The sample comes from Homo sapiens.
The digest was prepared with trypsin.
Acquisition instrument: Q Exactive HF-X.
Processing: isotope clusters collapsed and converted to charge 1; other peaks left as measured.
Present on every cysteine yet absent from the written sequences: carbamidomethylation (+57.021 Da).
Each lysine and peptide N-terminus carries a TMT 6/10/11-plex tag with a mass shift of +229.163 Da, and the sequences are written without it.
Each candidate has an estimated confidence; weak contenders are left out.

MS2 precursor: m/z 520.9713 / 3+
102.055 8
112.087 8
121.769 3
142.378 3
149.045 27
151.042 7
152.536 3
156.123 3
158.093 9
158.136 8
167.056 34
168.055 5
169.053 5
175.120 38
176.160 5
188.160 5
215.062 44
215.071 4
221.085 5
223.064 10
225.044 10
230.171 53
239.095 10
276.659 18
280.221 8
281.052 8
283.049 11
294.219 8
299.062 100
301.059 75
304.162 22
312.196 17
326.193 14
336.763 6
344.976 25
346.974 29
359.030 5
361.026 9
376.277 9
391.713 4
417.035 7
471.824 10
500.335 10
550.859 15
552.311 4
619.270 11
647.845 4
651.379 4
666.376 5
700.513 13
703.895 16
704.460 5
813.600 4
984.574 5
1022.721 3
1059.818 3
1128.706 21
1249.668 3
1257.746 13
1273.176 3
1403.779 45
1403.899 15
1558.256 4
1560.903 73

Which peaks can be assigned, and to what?
y1	175.120
y2	304.162
y5	619.270
b1++	294.219
b2	700.513
b3	813.600
b4++	471.824
b5++	500.335
b6	1128.706
b7	1257.746
y1-NH3	158.093
p	1560.903
immonium E	102.055
immonium R-NH3	112.087
whole tag	230.171

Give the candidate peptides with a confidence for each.
KLLEGEEER (secure, 99%)

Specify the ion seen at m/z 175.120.
The peak at m/z 175.120 is y1: the last residue (R), charge 1+.

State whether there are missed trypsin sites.
Yes: after K1 (1 in all).

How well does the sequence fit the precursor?
m/z (calc) = 520.9714; error = -0.3 ppm.